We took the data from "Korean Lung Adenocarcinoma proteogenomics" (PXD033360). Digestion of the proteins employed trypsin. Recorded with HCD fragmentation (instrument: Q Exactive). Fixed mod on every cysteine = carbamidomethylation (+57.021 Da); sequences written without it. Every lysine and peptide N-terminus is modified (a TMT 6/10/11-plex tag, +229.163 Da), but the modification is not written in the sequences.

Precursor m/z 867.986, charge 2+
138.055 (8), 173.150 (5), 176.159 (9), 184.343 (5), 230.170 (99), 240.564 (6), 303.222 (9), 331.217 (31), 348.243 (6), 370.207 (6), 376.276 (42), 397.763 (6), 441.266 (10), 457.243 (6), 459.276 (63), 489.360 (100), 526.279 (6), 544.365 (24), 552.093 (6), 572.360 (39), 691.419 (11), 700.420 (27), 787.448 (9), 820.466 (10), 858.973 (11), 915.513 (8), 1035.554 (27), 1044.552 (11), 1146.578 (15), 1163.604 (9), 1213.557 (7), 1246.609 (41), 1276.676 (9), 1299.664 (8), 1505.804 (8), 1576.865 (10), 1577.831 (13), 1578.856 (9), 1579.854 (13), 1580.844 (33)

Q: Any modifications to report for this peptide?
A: No, none.

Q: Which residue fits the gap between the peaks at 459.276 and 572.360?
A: The separation is 113.084, consistent with leucine or isoleucine (L/I) at residue mass 113.084.

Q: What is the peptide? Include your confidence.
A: TQIQSQESDLK
Confidence: confident, 99%

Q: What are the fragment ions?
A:
| m/z | ion |
|---|---|
| 230.170 | tag ion |
| 303.222 | a(1) |
| 331.217 | b(1) |
| 370.207 | QIQ internal |
| 376.276 | y(1) |
| 441.266 | b(2)-H2O |
| 457.243 | QIQS internal |
| 459.276 | b(2) |
| 489.360 | y(2) |
| 544.365 | a(3) |
| 572.360 | b(3) |
| 691.419 | y(4) |
| 700.420 | b(4) |
| 787.448 | b(5) |
| 820.466 | y(5) |
| 858.973 | parent-H2O²⁺ |
| 915.513 | b(6) |
| 1035.554 | y(7) |
| 1044.552 | b(7) |
| 1146.578 | y(8)-NH3 |
| 1163.604 | y(8) |
| 1246.609 | b(9) |

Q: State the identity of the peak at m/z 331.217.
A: Peak m/z 331.217 -> b(1): the first residue (T), charge 1+.

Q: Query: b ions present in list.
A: b1, b2, b3, b4, b5, b6, b7 and b9.